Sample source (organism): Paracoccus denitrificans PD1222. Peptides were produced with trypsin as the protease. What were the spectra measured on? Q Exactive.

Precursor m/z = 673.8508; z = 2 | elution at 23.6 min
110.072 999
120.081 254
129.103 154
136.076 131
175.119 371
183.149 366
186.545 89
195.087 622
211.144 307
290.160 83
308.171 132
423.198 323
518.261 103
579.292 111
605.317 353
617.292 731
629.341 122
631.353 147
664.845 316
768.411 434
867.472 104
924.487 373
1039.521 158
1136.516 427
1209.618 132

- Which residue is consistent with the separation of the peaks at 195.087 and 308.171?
  With a residue mass of 113.084, leucine or isoleucine (L/I) matches the gap of 113.084.

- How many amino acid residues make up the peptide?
  The peptide is 13 residues long.

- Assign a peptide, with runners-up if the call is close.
  HGLDGVHLTNGAR [confident, 99%]

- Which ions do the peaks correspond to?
  110.072 immonium H | 175.119 y(1) | 195.087 b(2) | 290.160 b(3)-18 | 308.171 b(3) | 423.198 b(4) | 518.261 y(5) | 579.292 b(6) | 605.317 y(12)^2 | 631.353 y(6) | 664.845 parent-18^2 | 768.411 y(7) | 867.472 y(8) | 924.487 y(9) | 1039.521 y(10) | 1209.618 y(12)

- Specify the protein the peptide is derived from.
  Thiamine monophosphate synthase (Pden_3697, A1B8C0), residues 80 to 92.

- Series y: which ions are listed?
  y1, y5, y6, y7, y8, y9, y10 and y12.

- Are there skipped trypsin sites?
  Zero.

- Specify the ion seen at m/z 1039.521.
  Ion: y(10). m/z: 1039.521. Corresponds to the last 10 residues (DGVHLTNGAR), charge 1+.